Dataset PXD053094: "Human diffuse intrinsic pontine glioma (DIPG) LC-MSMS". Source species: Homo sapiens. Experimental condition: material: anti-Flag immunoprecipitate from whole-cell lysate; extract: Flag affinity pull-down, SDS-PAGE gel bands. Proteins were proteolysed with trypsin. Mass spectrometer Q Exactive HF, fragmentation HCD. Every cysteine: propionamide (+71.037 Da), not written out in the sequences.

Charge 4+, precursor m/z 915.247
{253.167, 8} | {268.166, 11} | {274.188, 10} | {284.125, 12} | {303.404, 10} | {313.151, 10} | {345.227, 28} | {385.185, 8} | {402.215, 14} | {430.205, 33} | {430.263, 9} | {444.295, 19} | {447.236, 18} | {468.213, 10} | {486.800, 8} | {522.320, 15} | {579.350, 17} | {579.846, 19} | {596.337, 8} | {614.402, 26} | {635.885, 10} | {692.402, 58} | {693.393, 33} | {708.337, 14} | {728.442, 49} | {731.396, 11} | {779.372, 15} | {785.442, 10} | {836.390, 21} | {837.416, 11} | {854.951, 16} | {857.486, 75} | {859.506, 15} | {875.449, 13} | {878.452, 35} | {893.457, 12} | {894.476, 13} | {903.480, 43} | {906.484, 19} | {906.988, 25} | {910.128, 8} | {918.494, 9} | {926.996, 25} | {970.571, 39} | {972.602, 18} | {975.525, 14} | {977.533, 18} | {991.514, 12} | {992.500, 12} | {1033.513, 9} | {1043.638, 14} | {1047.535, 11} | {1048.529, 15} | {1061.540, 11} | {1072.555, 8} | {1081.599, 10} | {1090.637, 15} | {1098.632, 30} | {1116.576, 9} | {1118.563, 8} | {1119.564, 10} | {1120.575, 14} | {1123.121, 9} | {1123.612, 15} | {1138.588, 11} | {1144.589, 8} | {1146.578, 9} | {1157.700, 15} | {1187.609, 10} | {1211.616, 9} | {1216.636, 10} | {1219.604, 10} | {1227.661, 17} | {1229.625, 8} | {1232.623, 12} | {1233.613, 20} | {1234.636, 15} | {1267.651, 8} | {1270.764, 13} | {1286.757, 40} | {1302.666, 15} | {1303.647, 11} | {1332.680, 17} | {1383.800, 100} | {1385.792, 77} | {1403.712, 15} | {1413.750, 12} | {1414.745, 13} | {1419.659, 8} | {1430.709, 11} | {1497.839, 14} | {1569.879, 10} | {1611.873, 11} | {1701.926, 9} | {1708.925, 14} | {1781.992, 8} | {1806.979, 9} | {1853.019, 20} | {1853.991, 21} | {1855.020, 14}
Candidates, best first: {"LRPHLELLANIDPSPDAPPPTWEQLENGLVAVR": 0.99}
Mods: none
Molecular formula: C165H261N45O49
Share of listed intensity explained: 46%
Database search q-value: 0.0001
Protein's organism: Homo sapiens
Precursor neutral mass: 3656.959 Da
Interpreted peaks:
| m/z | ion |
|---|---|
| 1385.792 | b12 |
| 857.486 | y8 |
| 728.442 | y7 |
| 903.480 | y16²⁺ |
| 970.571 | y9 |
| 693.393 | b12²⁺ |
| 1098.632 | y10 |
| 345.227 | y3 |
| 614.402 | y6 |
| 926.996 | b17²⁺ |
| 1853.019 | b17 |
| 444.295 | y4 |
| 972.602 | b8 |
| 579.350 | b10²⁺ |
| 1227.661 | y11 |
| 854.951 | y15²⁺ |
| 1157.700 | b10 |
| 522.320 | b9²⁺ |
| 859.506 | b7 |
| 1043.638 | b9 |
| 975.525 | b18²⁺ |
| 708.337 | int(PPPTWE) |
| 1708.925 | y15 |
| 1270.764 | b11 |
| 894.476 | y16-H2O²⁺ |
| 1414.745 | y12 iso1 |
| 284.125 | int(PDA) |
| 1413.750 | y12 |
| 1611.873 | y14 |
| 1569.879 | b14 |
| 274.188 | y2 |
| 635.885 | b11²⁺ |
| 785.442 | b14²⁺ |
| 1081.599 | y10-NH3 |
| 468.213 | int(PSPDA) |
| 918.494 | b17-NH3²⁺ |
| 1123.121 | b21²⁺ |
| 430.263 | b7²⁺ |
| 385.185 | int(PTW) |
| 253.167 | b2-NH3 |
| 486.800 | b8²⁺ |